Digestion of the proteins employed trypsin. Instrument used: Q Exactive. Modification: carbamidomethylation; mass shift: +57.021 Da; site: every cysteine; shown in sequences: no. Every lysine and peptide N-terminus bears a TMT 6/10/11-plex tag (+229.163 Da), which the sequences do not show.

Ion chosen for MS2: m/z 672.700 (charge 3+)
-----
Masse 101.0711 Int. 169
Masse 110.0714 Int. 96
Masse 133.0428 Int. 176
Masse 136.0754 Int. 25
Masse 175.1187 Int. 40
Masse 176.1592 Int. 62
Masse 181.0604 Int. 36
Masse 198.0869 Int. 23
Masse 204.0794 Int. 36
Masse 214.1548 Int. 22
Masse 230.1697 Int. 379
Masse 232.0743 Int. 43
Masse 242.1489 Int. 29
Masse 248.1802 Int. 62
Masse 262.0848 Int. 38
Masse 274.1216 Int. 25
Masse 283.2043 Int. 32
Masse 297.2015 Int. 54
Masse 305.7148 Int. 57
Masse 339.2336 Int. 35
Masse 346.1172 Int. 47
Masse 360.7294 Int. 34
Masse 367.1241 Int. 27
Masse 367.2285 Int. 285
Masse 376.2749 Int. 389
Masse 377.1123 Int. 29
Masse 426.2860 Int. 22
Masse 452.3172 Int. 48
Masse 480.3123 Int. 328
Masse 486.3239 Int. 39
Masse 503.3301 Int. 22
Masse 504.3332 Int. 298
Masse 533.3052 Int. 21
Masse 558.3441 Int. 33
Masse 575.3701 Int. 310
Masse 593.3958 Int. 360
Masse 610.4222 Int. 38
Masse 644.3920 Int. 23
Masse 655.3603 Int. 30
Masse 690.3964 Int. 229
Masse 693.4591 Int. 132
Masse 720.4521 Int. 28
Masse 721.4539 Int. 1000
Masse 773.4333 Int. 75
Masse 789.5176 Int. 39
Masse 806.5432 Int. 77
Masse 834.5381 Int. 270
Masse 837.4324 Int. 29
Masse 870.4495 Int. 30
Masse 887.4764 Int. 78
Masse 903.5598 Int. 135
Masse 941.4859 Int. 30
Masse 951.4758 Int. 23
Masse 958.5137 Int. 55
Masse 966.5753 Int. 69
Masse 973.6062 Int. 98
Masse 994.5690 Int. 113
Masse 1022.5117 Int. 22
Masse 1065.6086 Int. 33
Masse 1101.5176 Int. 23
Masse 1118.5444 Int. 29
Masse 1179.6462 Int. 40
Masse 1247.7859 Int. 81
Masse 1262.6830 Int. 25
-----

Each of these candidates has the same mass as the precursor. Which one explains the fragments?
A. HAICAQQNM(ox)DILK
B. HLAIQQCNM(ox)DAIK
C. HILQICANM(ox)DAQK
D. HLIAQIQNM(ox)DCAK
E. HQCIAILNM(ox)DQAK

C, namely HILQICANM(ox)DAQK. Ion types: b and y; matched: 2 for A, 3 for B, 17 for C, 5 for D and 9 for E.

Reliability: high, 99%
Peak labels:
m/z 101.0711: immonium Q
m/z 110.0714: immonium H
m/z 133.0428: immonium C(cam)
m/z 204.0794: int CA-CO
m/z 214.1548: int LQ-CO
m/z 230.1697: intact tag
m/z 232.0743: int CA
m/z 242.1489: int LQ
m/z 262.0848: int NM(ox)
m/z 274.1216: int IC
m/z 297.2015: b3 2+
m/z 339.2336: a1
m/z 346.1172: int CAN
m/z 367.2285: b1
m/z 376.2749: y1
m/z 377.1123: int NM(ox)D
m/z 452.3172: a2
m/z 480.3123: b2
m/z 486.3239: y2-H2O
m/z 504.3332: y2
m/z 533.3052: b7 2+
m/z 558.3441: y3-NH3
m/z 575.3701: y3
m/z 593.3958: b3
m/z 690.3964: y4
m/z 693.4591: a4
m/z 721.4539: b4
m/z 773.4333: y5-CH4SO
m/z 806.5432: a5
m/z 834.5381: b5
m/z 837.4324: y5
m/z 887.4764: y6-CH4SO
m/z 951.4758: y6
m/z 958.5137: y7-CH4SO
m/z 966.5753: a6
m/z 994.5690: b6
m/z 1022.5117: y7
m/z 1065.6086: b7
m/z 1118.5444: y8-CH4SO
m/z 1179.6462: b8
m/z 1262.6830: b9-CH4SO